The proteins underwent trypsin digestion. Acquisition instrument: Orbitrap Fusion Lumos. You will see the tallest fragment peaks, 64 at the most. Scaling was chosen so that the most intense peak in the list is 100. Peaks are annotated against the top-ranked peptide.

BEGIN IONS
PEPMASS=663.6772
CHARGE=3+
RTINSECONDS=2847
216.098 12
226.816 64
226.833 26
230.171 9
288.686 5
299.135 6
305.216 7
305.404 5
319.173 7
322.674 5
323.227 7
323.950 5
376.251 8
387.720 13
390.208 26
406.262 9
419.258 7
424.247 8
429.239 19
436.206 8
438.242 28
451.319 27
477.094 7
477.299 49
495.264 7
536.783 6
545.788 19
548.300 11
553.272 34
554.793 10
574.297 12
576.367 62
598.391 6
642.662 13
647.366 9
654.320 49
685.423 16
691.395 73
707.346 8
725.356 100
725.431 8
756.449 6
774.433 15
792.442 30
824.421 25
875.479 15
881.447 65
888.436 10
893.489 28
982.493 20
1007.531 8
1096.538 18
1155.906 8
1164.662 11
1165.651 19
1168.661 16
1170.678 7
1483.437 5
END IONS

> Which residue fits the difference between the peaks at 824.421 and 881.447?
It works out to 57.026, which fits glycine (G) (residue mass 57.021).

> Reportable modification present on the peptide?
Yes (a TMTpro tag on the N-terminus).

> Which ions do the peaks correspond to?
319.173 y3 +SGR, 390.208 y4 +A, 553.272 y5 +Y, 654.320 y6 +T, 725.356 y7 +A, 824.421 y8 +V, 881.447 y9 +G, 982.493 y10 +T, 1096.538 y11 +N, 406.262 b1 +[TMTpro]-T, 477.299 b2 +A, 576.367 b3 +V, 691.395 b4 +D, 792.442 b5 +T, 893.489 b6 +T, 1007.531 b7 +N, 774.433 b5-H2O, 875.479 b6-H2O, 216.098 internal-TN, 305.216 cleaved tag

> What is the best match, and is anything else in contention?
[TMTpro]-TAVDTTNTGVATYASGR
P(correct): 0.99

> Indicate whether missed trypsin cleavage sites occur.
The peptide contains none.

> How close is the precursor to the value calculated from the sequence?
The m/z calculates to 663.6785, so the error is -1.9 ppm.

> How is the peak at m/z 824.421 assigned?
Ion: y8. m/z: 824.421. Corresponds to the last 8 residues (VATYASGR), charge 1+.